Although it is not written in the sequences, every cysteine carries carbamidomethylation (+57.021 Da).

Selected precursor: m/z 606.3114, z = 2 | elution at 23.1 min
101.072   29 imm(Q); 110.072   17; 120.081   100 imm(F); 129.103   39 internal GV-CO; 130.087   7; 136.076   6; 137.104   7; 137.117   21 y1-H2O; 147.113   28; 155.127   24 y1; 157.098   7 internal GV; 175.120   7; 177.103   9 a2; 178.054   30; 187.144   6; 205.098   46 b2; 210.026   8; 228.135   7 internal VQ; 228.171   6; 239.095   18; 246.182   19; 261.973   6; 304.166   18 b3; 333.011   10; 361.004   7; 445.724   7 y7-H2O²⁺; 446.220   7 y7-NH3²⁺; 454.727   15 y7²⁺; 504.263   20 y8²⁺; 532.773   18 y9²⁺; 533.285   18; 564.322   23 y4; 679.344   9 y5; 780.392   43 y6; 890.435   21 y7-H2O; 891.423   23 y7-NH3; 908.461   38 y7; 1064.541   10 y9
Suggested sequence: FGVQTDR(+10)QDK(+8), firm, 99%
Mods: a heavy SILAC label on R7 and a heavy SILAC label on K10
Chemical formula: C38[13C]12H80N10[15N]6O18
Theoretical neutral mass: 1210.6061 Da
Precursor error: +1.8 ppm
Matched intensity: 73%
Bond coverage: 7 of 9
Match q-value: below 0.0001

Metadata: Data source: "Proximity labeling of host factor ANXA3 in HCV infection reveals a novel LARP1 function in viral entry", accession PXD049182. The digestion used trypsin. Instrument: Q Exactive (fragmentation by HCD).